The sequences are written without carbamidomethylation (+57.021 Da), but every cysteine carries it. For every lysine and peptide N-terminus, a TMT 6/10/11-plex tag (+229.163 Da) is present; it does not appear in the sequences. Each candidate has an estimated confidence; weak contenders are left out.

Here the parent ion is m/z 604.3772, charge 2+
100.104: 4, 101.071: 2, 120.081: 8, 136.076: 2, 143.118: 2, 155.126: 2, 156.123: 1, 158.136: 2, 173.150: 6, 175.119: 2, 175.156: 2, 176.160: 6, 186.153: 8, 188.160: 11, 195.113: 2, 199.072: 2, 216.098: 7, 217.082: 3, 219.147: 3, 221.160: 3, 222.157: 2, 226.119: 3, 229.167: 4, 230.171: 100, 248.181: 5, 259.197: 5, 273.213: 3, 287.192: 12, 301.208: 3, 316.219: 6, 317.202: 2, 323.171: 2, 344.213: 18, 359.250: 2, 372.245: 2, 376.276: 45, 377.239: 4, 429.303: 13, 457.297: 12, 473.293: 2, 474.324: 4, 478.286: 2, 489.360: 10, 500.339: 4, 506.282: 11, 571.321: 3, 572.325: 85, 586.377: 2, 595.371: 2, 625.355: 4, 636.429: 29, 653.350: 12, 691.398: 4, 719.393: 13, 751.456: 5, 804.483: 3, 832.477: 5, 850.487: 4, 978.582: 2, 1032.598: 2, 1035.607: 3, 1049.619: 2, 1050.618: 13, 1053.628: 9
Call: GGLDFLK
Match confidence: 0.99
PTMs: only the fixed ones
Molecular formula: C51[13C]8H96N10[15N]2O14
Precursor error: +1.7 ppm
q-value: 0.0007
Source protein: Ribulose bisphosphate carboxylase large chain (rbcL, Q4G3F4)
Residues: 199-205
Taxon: Emiliania huxleyi
Observed mass: 1206.740 Da
Order not fixed by the main ion series: none
Peak identities:
y(1)	376.276
y(2)	489.360
y(3)	636.429
y(4)	751.456
b(1)	287.192
b(2)	344.213
b(3)	457.297
b(4)	572.325
b(5)	719.393
b(6)	832.477
y(1)-NH3	359.250
a(1)	259.197
a(2)	316.219
a(3)	429.303
a(5)	691.398
a(6)	804.483
p-H2O^2+	595.371
F immonium	120.081
whole tag	230.171

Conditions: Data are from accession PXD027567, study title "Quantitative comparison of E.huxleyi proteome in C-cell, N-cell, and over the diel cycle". The biological source of the sample is Emiliania huxleyi. The digesting enzyme was trypsin. Fragmentation by HCD; spectra measured on Q Exactive HF.